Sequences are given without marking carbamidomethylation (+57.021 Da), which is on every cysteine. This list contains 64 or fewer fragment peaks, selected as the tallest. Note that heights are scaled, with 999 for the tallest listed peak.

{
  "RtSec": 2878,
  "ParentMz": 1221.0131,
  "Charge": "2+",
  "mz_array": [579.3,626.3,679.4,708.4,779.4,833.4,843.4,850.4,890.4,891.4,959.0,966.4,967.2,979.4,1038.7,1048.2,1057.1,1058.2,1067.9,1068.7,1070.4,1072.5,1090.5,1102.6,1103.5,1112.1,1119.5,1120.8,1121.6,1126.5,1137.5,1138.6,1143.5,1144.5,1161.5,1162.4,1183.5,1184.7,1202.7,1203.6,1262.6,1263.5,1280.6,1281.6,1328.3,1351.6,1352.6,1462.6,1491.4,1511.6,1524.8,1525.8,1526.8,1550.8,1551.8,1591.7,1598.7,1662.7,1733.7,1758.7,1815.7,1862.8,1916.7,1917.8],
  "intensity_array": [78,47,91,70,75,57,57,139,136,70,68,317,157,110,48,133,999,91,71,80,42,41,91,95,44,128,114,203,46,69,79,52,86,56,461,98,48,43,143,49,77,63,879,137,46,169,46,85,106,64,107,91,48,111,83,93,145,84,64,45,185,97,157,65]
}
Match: AEQPVTGCSCAPGFEAAEGNTKC (confidence 99%)
PTMs: only the fixed ones
Theoretical neutral mass: 2440.0093 Da
Mass error: +0.9 ppm
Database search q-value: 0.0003
Protein match: Ephrin type-B receptor 4 (EPHB4, P54760)
Neutral mass: 2440.012 Da
Identified fragments: {"579.3": "y5", "708.4": "y6", "779.4": "y7", "850.4": "y8", "979.4": "y9", "1126.5": "y10", "1183.5": "y11", "1280.6": "y12", "1351.6": "y13", "1511.6": "y14", "1598.7": "y15", "1758.7": "y16", "1815.7": "y17", "1916.7": "y18", "959.0": "y18++", "1057.1": "y20++", "626.3": "b6", "843.4": "b8", "1090.5": "b10", "1161.5": "b11", "1462.6": "b14", "1591.7": "b15", "1662.7": "b16", "1733.7": "b17", "1862.8": "b18", "833.4": "y8-NH3", "1262.6": "y12-H2O", "1112.1": "y21-H2O++", "1072.5": "b10-H2O", "1143.5": "b11-H2O", "1162.4": "b11 13C", "1281.6": "y12 13C", "1352.6": "y13 13C", "1917.8": "y18 13C"}

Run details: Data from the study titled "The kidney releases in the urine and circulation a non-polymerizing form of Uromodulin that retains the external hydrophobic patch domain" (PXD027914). Taxonomy: Homo sapiens. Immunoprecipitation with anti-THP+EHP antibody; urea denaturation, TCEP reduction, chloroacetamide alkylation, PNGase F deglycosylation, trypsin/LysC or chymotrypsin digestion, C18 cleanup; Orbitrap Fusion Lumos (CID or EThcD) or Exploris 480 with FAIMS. Experimental condition: method: Orbitrap Fusion Lumos, chymotrypsin digest, CID. Protease for the digest: chymotrypsin. Ion dissociation was performed by CID. Expect fragment mass errors of up to 0.5 m/z.